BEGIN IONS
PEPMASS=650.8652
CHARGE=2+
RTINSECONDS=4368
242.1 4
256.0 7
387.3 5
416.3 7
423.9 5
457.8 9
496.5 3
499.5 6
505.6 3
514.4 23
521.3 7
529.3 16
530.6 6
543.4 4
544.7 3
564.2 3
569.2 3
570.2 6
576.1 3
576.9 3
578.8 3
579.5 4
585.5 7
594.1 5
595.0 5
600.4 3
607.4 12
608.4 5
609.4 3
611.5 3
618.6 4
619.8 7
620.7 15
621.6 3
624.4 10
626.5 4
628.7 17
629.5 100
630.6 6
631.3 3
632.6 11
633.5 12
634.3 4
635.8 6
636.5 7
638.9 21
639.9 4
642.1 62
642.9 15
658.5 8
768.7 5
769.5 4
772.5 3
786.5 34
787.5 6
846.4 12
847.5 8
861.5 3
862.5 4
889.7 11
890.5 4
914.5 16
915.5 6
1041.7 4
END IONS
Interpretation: [Carbamyl]-TEIKQELRQL 90%
Molecular formula: C55H97N17O19; Theoretical neutral mass: 1299.7147 Da; Error: +0.9 ppm; Intensity explained: 34%; Backbone bonds with an ion: 7 of 9; Source protein: 2,3,4,5-tetrahydropyridine-2,6-dicarboxylate N-acetyltransferase (dapH, O34981); Taxon: Bacillus subtilis; Precursor neutral mass: 1299.716 Da
Explained peaks: 416.3 (y3), 529.3 (y4), 658.5 (y5), 786.5 (y6), 914.5 (y7), 457.8 (y7++), 514.4 (y8++), 387.3 (b3), 772.5 (b6), 1041.7 (b8), 242.1 (y2-H2O), 256.0 (b2-H2O), 642.1 (precursor-H2O++), 787.5 (y6 isotope), 915.5 (y7 isotope)

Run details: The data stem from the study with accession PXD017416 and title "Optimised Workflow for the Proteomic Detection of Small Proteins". The sample was obtained from Bacillus subtilis subsp. subtilis str. 168. Sample details: strain: 168 trp+; material: cells; extract: Lys-C digest; method: LTQ Orbitrap Elite, CID. Tandem mass spectra were obtained by CID. Fragment m/z values are accurate only to about 0.5.